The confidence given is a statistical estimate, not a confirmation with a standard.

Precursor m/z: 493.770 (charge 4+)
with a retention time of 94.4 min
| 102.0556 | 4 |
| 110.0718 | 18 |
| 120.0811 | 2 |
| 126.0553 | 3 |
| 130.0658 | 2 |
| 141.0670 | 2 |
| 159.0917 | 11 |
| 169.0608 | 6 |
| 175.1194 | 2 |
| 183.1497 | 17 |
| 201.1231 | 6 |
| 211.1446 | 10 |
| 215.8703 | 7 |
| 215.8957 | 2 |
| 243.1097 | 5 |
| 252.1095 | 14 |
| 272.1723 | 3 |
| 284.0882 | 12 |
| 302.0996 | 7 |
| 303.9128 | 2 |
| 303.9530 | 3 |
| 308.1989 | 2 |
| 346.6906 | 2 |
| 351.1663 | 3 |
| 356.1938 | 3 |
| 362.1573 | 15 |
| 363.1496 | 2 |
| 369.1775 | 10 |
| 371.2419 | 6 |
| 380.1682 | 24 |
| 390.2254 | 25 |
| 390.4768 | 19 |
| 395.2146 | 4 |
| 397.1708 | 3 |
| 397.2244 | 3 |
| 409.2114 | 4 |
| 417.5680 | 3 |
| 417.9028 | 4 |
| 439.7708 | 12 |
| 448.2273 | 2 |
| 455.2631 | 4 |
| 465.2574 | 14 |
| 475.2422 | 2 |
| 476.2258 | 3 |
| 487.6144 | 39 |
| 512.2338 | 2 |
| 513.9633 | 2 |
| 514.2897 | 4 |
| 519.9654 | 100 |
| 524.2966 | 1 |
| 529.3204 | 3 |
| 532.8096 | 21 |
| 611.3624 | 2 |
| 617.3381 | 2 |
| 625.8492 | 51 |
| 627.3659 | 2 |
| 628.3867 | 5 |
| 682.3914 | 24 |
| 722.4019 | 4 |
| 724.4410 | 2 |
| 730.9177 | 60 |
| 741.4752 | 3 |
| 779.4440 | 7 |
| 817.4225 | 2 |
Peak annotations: 175.1194 is y1+ +R, 272.1723 is y2+ +P, 529.3204 is y4+ +TR, 628.3867 is y5+ +V, 741.4752 is y6+ +I, 371.2419 is y6++, 439.7708 is y7++ +H, 532.8096 is y8++ +W, 625.8492 is y9++ +W, 417.5680 is y9+++, 682.3914 is y10++ +L, 455.2631 is y10+++, 730.9177 is y11++ +P, 487.6144 is y11+++, 779.4440 is y12++ +P, 519.9654 is y12+++, 302.0996 is b3+ +EGD, 512.2338 is b5+ +LP, 611.3624 is y5-NH3+, 724.4410 is y6-NH3+, 524.2966 is y8-NH3++, 617.3381 is y9-NH3++, 722.4019 is y11-NH3++, 169.0608 is b2-H2O+, 284.0882 is b3-H2O+, 397.1708 is b4-H2O+, 102.0556 is a1+, 183.1497 is internal-LP-CO, 201.1231 is internal-VT, 211.1446 is internal-LP, 308.1989 is internal-LPP, 397.2244 is internal-PLW, 110.0718 is immonium H, 159.0917 is immonium W, 417.9028 is y9+++ M+1
Candidate: EGDLPPLWWHIVTRPR
Estimated probability: 99%
Theoretical neutral mass: 1971.0479 Da
Share of listed intensity explained: 72%
Source protein: NADH dehydrogenase [ubiquinone] 1 beta subcomplex subunit 9 (Ndufb9, Q9CQJ8)

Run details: Origin (species): Mus musculus. Sample details: genotype: wild type; health: healthy. Proteins were digested with trypsin. MS2 spectra: HCD, acquired on Q Exactive HF-X.